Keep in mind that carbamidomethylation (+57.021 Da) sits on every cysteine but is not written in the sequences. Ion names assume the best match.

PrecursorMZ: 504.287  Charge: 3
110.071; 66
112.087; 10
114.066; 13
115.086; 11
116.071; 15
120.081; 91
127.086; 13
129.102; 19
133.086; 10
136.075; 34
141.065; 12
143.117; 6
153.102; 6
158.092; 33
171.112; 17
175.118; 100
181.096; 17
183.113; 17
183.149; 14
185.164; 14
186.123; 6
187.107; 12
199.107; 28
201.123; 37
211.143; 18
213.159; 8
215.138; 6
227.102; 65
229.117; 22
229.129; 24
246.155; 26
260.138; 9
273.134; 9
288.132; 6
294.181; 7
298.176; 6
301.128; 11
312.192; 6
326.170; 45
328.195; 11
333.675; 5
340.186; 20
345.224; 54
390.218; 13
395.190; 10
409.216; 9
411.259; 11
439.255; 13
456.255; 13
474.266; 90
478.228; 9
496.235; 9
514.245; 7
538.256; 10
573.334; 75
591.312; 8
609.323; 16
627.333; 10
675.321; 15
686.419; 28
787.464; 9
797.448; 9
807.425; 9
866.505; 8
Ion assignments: 175.118 = y1 +R, 246.155 = y2 +A, 345.224 = y3 +V, 474.266 = y4 +E, 573.334 = y5 +V, 686.419 = y6 +L, 787.464 = y7 +T, 211.143 = b2 +LP, 340.186 = b3 +Q(+0.98), 439.255 = b4 +V, 627.333 = b6 +ST, 158.092 = y1-NH3, 229.129 = y2-NH3, 328.195 = y3-NH3, 456.255 = y4-H2O, 866.505 = y8-H2O, 609.323 = b6-H2O, 807.425 = b8-H2O, 183.149 = a2, 312.192 = a3, 411.259 = a4, 143.117 = internal VA-CO, 171.112 = internal VA, 181.096 = internal TP-H2O, 185.164 = internal LV-CO, 187.107 = internal VS, 199.107 = internal TP, 201.123 = internal Q(+0.98)V-CO, 213.159 = internal LV, 215.138 = internal TL, 227.102 = internal PQ(+0.98), 229.117 = internal Q(+0.98)V, 326.170 = internal PQ(+0.98)V, 514.245 = internal PQ(+0.98)VST, 112.087 = imm R-NH3
Top candidate: LPQ(+0.98)VSTPTLVEVAR (confidence 0.99)
Modified residues: deamidation on Q3 | Molecular formula: C67H115N17O22 | Calculated monoisotopic mass: 1509.8403 Da | Explained intensity: 66% | From protein: Albumin (ALB, A0A6I9IHM8) | Location: 438-451 | Protein's organism: Vicugna pacos | Order taken from the database: L1-P2, S5-T6

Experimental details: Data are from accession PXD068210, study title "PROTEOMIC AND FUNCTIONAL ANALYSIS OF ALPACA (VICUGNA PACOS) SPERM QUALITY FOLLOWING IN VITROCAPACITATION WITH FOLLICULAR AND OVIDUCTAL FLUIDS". The sample originates from Vicugna pacos. Sample details: material: follicular fluid; time: preovulatory (7-9 mm follicles). Peptides were produced with trypsin as the protease. These are HCD spectra acquired on Q Exactive.